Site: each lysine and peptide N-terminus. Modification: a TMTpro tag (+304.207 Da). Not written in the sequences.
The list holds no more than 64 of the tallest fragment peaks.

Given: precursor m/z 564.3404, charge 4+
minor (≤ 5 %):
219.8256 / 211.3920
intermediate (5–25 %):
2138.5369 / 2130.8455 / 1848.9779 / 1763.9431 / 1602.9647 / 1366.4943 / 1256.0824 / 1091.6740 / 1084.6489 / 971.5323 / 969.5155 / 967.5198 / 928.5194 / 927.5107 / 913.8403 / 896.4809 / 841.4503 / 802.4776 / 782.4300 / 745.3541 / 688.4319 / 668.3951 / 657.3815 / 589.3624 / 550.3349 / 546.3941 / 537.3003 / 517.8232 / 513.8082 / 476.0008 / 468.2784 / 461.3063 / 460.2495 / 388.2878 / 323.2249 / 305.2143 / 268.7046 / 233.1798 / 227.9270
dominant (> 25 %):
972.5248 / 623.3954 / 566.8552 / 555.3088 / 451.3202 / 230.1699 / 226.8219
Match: YSINNIIVSRPEIK
Match confidence: 0.99
Alternative assignments: none close
Mods: only the fixed ones
Calculated mass: 2253.3342 Da
Error: -0.8 ppm
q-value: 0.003
Observed mass: 2253.332 Da
Order taken from the database: V8-I13
Annotation: 451.3202: y_1 +K | 566.8552: y_7++ | 623.3954: y_8++ +I | 468.2784: b_1 +Y | 555.3088: b_2 +S | 668.3951: b_3 +I | 782.4300: b_4 +N | 896.4809: b_5 +N | 546.3941: y_2-H2O | 537.3003: b_2-H2O | 305.2143: whole tag

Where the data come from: Proteolytic enzyme: trypsin. The experiment used Orbitrap Fusion Lumos as its mass spectrometer.